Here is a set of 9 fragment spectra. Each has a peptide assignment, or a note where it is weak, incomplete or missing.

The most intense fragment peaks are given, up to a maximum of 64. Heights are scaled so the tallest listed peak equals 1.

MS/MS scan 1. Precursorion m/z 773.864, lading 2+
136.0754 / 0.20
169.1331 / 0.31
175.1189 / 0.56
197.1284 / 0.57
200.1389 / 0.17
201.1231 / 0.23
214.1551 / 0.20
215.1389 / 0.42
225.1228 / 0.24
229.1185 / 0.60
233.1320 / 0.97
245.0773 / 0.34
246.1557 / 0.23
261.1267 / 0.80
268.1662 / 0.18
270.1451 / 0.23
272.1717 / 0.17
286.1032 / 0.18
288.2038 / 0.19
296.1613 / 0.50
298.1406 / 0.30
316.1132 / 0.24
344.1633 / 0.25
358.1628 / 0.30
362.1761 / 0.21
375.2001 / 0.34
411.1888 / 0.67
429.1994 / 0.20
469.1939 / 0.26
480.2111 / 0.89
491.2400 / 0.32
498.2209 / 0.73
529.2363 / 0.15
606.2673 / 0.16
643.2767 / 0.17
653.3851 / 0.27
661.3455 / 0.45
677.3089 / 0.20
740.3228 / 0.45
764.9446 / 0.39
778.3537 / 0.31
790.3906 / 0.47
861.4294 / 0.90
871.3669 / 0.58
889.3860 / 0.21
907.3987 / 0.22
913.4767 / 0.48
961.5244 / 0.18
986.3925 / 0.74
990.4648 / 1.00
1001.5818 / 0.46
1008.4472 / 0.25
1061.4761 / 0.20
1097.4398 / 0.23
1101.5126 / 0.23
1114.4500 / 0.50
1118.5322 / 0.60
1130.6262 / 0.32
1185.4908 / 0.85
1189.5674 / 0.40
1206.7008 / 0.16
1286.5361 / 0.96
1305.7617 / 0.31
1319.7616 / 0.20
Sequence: LDEAQEAEC[Propionamide]QALR, 70%
Fragment assignments: 175.1189 [y1], 201.1231 [a2], 229.1185 [b2], 288.2038 [y2], 316.1132 [internal DEA], 358.1628 [b3], 411.1888 [b4-H2O], 429.1994 [b4], 661.3455 [y5], 740.3228 [b7-NH3], 790.3906 [y6], 861.4294 [y7], 990.4648 [y8], 1101.5126 [y9-NH3], 1118.5322 [y9], 1189.5674 [y10]

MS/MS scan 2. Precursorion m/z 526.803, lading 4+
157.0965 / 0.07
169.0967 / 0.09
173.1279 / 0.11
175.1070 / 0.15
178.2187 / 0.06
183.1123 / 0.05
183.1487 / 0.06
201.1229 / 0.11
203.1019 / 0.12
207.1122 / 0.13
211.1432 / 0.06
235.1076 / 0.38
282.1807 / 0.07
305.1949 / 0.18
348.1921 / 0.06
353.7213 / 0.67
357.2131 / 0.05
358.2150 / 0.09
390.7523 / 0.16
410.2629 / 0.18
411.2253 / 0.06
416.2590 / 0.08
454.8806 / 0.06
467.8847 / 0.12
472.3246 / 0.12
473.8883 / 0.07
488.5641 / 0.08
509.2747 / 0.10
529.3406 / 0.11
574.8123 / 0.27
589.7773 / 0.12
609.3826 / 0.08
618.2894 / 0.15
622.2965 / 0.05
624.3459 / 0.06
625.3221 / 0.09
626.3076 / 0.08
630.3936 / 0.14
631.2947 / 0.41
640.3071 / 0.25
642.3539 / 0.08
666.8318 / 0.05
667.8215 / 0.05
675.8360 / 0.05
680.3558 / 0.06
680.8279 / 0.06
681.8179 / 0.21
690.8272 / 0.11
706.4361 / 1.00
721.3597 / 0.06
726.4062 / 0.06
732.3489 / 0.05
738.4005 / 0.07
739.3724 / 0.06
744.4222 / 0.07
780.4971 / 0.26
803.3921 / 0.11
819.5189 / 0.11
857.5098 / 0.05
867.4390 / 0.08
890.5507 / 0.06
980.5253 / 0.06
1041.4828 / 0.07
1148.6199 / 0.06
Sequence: KISSIQSIVPALEIANAH[Carbamidomethyl]R, 35%
Fragment assignments: 529.3406 [b5], 574.8123 [y10++], 624.3459 [y11++], 625.3221 [y5], 726.4062 [b7-H2O], 738.4005 [y6], 744.4222 [b7], 857.5098 [b8], 867.4390 [y7], 980.5253 [y8], 1148.6199 [y10]

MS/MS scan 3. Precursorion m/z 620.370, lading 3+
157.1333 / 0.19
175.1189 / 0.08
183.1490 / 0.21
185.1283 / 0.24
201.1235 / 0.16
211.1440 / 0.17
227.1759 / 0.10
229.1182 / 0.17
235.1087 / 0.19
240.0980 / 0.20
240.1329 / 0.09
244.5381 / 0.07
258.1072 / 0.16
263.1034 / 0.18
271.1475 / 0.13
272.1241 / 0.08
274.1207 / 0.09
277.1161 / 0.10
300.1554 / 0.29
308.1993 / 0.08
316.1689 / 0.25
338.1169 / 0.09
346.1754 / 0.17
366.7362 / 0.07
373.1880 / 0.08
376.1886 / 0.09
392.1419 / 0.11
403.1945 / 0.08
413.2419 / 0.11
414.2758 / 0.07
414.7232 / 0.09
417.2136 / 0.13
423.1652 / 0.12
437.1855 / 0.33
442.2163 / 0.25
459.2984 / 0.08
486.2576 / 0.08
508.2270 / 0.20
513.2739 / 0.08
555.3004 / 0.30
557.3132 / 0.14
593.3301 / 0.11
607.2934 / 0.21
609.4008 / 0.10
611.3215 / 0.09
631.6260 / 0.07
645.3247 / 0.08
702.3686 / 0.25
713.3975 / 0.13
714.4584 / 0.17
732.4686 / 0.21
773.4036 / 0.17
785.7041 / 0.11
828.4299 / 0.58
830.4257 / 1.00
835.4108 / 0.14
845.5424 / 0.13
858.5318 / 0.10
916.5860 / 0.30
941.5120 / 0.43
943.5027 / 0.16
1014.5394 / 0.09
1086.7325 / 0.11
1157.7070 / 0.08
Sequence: LPPLPLTLALGAFLNH[Oxidation]R, 70%
Fragment assignments: 175.1189 [y1], 183.1490 [a2], 211.1440 [b2], 308.1993 [b3], 442.2163 [y3], 555.3004 [y4], 609.4008 [internal PLTLAL], 702.3686 [y5], 714.4584 [b7-H2O], 732.4686 [b7], 773.4036 [y6], 830.4257 [y7], 845.5424 [b8], 916.5860 [b9], 943.5027 [y8], 1014.5394 [y9]

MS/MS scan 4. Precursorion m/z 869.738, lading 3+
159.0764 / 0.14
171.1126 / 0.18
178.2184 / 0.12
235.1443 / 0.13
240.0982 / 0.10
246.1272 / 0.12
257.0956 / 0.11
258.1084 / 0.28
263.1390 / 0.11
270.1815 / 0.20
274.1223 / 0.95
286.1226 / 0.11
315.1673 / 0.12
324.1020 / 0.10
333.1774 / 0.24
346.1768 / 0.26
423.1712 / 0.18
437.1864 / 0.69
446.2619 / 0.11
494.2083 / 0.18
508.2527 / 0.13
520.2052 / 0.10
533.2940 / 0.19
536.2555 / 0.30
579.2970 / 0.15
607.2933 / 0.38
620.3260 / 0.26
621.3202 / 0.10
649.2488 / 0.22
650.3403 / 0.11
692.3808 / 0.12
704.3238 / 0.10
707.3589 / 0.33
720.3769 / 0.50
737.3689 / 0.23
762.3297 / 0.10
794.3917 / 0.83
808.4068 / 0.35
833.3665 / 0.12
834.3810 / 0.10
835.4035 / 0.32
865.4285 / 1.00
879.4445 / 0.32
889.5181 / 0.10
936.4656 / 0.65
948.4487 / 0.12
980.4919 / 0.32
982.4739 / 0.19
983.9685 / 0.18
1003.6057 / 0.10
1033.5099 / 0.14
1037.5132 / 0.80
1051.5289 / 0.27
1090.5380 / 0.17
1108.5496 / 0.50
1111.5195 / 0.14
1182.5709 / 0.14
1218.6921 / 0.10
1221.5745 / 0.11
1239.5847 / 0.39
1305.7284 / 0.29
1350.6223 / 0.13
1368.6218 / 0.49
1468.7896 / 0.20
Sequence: LC[Carbamidomethyl]YVALDFEQEMATAASSSSLE[Carbamidomethyl]K, 75%
Fragment assignments: 159.0764 [internal AS], 171.1126 [internal VA], 235.1443 [internal YV-CO], 240.0982 [internal EQ-H2O], 246.1272 [a2], 258.1084 [internal EQ], 263.1390 [internal YV], 274.1223 [b2], 315.1673 [y2-H2O], 324.1020 [internal C[Carbamidomethyl]Y], 333.1774 [y2], 423.1712 [internal C[Carbamidomethyl]YV], 437.1864 [b3], 446.2619 [y3], 494.2083 [internal C[Carbamidomethyl]YVA], 520.2052 [internal DFEQ], 533.2940 [y4], 536.2555 [b4], 579.2970 [a5], 607.2933 [b5], 620.3260 [y5], 692.3808 [a6], 707.3589 [y6], 720.3769 [b6], 794.3917 [y7], 835.4035 [b7], 865.4285 [y8], 936.4656 [y9], 982.4739 [b8], 1037.5132 [y10], 1090.5380 [y11-H2O], 1108.5496 [y11], 1111.5195 [b9], 1221.5745 [b10-H2O], 1239.5847 [b10], 1368.6218 [b11]

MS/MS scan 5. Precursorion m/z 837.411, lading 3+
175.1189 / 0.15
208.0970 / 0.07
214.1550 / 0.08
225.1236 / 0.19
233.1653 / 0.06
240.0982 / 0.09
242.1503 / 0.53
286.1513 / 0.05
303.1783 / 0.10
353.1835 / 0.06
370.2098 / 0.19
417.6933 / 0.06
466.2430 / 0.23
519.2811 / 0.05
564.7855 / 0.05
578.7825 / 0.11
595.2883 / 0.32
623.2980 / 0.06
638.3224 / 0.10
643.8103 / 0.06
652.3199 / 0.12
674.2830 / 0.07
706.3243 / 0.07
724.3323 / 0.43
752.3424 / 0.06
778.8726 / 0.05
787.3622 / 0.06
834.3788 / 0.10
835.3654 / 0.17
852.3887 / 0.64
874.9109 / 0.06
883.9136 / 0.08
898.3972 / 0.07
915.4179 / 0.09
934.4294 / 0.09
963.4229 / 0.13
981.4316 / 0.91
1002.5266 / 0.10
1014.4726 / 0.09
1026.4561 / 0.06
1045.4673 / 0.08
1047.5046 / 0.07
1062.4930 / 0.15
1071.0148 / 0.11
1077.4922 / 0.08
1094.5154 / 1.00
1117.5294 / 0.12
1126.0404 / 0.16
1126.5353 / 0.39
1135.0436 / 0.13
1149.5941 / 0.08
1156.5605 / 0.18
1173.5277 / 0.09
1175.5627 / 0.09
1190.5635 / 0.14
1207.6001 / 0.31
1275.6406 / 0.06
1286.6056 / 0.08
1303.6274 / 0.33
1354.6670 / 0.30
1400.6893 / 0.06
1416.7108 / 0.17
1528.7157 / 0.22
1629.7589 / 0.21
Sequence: LQQLFNHTM[Carbamidomethyl]FVLEQEEYQR, 70%
Fragment assignments: 175.1189 [y1], 214.1550 [a2], 225.1236 [b2-NH3], 242.1503 [b2], 286.1513 [y2-NH3], 303.1783 [y2], 353.1835 [b3-NH3], 370.2098 [b3], 417.6933 [y6-H2O++], 466.2430 [y3], 595.2883 [y4], 706.3243 [y5-H2O], 724.3323 [y5], 834.3788 [y6-H2O], 835.3654 [y6-NH3], 852.3887 [y6], 874.9109 [y13-H2O++], 883.9136 [y13++], 963.4229 [y7-H2O], 981.4316 [y7], 1014.4726 [y15++], 1062.4930 [y16-NH3++], 1071.0148 [y16++], 1077.4922 [y8-NH3], 1094.5154 [y8], 1126.0404 [y17-H2O++], 1126.5353 [y17-NH3++], 1135.0436 [y17++], 1175.5627 [y9-H2O], 1190.5635 [y18-NH3++], 1416.7108 [b11], 1528.7157 [y11], 1629.7589 [y12]

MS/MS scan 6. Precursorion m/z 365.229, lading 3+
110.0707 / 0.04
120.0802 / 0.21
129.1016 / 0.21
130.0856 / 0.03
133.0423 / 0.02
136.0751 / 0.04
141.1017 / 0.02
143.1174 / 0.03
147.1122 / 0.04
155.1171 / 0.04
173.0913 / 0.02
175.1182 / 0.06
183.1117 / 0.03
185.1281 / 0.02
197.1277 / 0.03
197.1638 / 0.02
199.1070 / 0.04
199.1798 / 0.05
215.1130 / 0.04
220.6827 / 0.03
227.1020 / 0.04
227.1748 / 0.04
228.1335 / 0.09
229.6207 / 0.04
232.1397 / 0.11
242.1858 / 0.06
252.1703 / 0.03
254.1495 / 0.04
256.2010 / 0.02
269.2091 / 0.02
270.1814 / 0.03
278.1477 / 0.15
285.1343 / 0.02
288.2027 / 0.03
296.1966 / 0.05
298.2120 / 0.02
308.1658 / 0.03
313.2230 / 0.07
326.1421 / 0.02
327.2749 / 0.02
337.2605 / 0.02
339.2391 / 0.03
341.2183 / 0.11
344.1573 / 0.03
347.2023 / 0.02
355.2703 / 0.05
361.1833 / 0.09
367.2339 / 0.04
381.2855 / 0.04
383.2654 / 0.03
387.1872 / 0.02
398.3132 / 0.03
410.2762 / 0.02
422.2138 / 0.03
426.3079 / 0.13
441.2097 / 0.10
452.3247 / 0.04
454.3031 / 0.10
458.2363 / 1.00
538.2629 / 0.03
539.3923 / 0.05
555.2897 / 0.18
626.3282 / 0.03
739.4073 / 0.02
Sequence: IKIIAPPE[Carbamidomethyl]R, 65%
Fragment assignments: 175.1182 [y1], 185.1281 [internal IA], 199.1798 [internal II-CO], 227.1748 [internal II], 229.6207 [y3++], 242.1858 [b2], 278.1477 [y4++], 298.2120 [internal IIA], 327.2749 [a3], 337.2605 [b3-H2O], 344.1573 [y2-NH3], 355.2703 [b3], 361.1833 [y2], 426.3079 [internal KIIA], 441.2097 [y3-NH3], 458.2363 [y3], 538.2629 [y4-NH3], 539.3923 [b5], 555.2897 [y4], 626.3282 [y5], 739.4073 [y6]

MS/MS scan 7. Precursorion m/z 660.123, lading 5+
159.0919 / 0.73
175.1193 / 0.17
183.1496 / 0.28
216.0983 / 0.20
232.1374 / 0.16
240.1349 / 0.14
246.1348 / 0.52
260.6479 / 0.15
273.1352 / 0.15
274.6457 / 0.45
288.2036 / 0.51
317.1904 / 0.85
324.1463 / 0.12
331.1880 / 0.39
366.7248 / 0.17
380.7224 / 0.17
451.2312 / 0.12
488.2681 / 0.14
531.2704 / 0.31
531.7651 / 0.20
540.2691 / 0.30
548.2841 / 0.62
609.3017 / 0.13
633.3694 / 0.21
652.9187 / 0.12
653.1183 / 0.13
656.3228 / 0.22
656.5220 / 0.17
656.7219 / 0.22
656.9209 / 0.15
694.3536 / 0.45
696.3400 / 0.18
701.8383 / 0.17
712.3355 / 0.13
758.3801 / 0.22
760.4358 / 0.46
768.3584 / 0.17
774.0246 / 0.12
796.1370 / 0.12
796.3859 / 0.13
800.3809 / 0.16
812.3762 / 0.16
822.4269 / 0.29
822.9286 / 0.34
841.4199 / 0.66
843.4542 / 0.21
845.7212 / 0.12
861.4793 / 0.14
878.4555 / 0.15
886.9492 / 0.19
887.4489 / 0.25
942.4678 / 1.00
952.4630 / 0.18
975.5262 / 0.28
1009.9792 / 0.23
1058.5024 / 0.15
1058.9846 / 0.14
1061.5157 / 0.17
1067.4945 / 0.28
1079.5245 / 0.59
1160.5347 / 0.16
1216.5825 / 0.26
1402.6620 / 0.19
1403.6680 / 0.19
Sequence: PIEH[Oxidation]GIVTNWDDMEKIWHHTFYNELR, 35%; P[Oxidation]IEHGIVTNWDDMEKIWHHTFYNELR, 30%; PIEHGIVTNW[Oxidation]DDMEKIWHHTFYNELR, 25%
Fragment assignments (best match): 159.0919 [Imm-W], 175.1193 [y1], 183.1496 [a2], 216.0983 [internal TN], 288.2036 [y2], 324.1463 [internal WH], 540.2691 [y8++], 656.5220 [parent-H2O^5], 656.7219 [parent-H2O^5 iso1], 656.9209 [parent-H2O^5 iso2], 694.3536 [y5], 701.8383 [y10++], 758.3801 [y11++], 774.0246 [y17+++], 822.4269 [y12++], 822.9286 [y12++ iso1], 841.4199 [y6], 845.7212 [y19+++], 886.9492 [y13++], 887.4489 [y13++ iso1], 942.4678 [y7], 952.4630 [y14++], 1009.9792 [y15++], 1058.5024 [y16-H2O++], 1058.9846 [y16-NH3++], 1061.5157 [y8-H2O], 1067.4945 [y16++], 1079.5245 [y8], 1160.5347 [y17++], 1216.5825 [y9], 1402.6620 [y10], 1403.6680 [y10 iso1]

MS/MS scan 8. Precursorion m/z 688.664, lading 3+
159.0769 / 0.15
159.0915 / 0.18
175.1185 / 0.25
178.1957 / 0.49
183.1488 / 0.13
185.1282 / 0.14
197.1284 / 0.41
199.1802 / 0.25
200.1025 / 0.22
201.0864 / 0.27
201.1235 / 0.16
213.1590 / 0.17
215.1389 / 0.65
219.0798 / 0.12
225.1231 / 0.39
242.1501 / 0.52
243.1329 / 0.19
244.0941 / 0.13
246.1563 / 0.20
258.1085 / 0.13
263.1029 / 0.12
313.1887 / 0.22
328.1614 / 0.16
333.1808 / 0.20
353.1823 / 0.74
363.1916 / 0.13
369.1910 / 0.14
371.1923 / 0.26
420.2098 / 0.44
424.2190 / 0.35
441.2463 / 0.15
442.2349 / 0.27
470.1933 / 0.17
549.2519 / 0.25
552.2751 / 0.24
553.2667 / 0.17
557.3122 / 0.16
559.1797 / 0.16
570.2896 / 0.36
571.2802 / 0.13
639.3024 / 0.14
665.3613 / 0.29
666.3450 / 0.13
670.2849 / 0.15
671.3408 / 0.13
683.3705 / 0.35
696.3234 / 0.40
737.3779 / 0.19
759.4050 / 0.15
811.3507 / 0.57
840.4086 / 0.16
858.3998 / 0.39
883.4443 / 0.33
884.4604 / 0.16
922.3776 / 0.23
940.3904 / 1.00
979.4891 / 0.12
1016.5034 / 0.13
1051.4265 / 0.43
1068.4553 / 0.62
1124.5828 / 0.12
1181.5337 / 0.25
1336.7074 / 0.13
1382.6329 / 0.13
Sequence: ELQAQIAELQEDFESE[Carbamidomethyl]K, 70%
Fragment assignments: 185.1282 [internal IA], 200.1025 [internal QA], 201.0864 [internal AE], 215.1389 [a2], 225.1231 [b2-H2O], 242.1501 [internal LQ], 243.1329 [b2], 258.1085 [internal QE], 263.1029 [internal DF], 313.1887 [internal LQA], 328.1614 [internal QAQ], 333.1808 [y2], 353.1823 [b3-H2O], 371.1923 [b3], 420.2098 [y3], 424.2190 [b4-H2O], 441.2463 [internal LQAQ], 442.2349 [b4], 549.2519 [y4], 552.2751 [b5-H2O], 553.2667 [b5-NH3], 570.2896 [b5], 665.3613 [b6-H2O], 666.3450 [b6-NH3], 683.3705 [b6], 696.3234 [y5], 737.3779 [b7-NH3], 811.3507 [y6], 883.4443 [b8], 922.3776 [y7-H2O], 940.3904 [y7], 1051.4265 [y8-NH3], 1068.4553 [y8], 1124.5828 [b10], 1181.5337 [y9]

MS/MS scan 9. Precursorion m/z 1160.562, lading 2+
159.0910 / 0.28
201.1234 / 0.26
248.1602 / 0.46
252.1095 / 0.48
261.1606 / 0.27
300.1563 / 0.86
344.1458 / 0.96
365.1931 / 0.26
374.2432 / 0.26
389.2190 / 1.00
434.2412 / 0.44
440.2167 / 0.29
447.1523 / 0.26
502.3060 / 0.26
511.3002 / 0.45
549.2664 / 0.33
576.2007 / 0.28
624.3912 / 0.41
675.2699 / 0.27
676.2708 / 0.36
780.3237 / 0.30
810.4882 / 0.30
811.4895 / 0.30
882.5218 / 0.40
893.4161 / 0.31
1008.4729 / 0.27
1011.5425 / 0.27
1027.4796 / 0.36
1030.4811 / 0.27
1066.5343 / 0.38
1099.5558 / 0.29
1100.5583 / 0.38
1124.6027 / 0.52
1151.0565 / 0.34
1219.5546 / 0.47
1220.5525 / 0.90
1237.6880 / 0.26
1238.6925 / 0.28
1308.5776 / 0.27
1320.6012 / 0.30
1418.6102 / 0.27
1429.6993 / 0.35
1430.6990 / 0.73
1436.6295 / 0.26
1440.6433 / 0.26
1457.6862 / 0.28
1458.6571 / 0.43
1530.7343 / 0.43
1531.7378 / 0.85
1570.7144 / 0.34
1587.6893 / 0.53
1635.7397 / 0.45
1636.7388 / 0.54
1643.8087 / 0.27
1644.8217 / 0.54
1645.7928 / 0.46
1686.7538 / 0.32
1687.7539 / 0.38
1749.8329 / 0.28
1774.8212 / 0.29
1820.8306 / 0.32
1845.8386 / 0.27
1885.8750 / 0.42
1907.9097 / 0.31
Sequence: DALLSALSIQN[Deamidated]YHLEC[Carbamidomethyl]NETK, 95%
Intensity explained: 18% | Bonds covered: 11 of 19 | Order not shown by the fragments: D1-L3, S8-I9, N11-Y12, E15-E18, T19-K20
Fragment assignments: 248.1602 [y2], 300.1563 [b3], 780.3237 [y6], 893.4161 [y7], 1030.4811 [y8], 1308.5776 [y10], 1418.6102 [y11-H2O], 1436.6295 [y11], 1636.7388 [y13], 1749.8329 [y14], 1820.8306 [y15], 1907.9097 [y16]

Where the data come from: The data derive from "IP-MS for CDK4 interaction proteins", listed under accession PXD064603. Taxonomy: Homo sapiens. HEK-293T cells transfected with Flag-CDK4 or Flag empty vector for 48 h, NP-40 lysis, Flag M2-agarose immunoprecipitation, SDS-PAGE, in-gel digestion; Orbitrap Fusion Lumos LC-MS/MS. Protease for the digest: trypsin. Setup: Orbitrap Fusion Lumos, HCD.